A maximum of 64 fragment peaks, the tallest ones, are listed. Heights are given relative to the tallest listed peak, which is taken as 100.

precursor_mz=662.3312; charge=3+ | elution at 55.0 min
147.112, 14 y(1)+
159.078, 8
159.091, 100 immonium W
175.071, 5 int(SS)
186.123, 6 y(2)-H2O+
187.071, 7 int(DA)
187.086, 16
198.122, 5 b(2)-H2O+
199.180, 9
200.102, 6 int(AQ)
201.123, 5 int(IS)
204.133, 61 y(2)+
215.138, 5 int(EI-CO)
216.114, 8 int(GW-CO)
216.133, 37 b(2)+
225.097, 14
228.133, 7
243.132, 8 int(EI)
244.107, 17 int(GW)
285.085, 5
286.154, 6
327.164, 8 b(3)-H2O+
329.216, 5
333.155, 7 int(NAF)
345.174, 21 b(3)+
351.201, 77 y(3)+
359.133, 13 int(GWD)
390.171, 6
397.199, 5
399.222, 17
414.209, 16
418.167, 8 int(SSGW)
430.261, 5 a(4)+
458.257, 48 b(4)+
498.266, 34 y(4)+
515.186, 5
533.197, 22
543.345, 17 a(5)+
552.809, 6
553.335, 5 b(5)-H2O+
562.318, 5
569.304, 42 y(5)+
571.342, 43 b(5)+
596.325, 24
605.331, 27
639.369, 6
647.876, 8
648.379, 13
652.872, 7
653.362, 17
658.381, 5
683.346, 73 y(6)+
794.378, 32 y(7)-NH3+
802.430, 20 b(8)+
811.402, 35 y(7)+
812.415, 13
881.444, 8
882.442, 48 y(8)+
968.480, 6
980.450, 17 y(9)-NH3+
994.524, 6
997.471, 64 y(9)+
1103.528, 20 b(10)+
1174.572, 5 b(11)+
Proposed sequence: SKEIISSGWDAQNAFFGK
Probability: 0.99
Modified residues: none
Molecular formula: C90H133N23O28
Monoisotopic mass: 1983.9690 Da
Share of listed intensity explained: 76%
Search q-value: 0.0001
Protein: ATP-dependent RNA helicase DBP10 (DBP10, Q12389)
Position in protein: 649-666
Measured neutral mass: 1983.972 Da
Order taken from the database: S1-K2, S6-G8

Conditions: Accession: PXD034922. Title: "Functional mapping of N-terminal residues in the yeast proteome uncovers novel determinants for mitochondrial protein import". This sample is of Saccharomyces cerevisiae origin. For digestion, trypsin was used. Fragmentation: HCD; instrument: Q Exactive.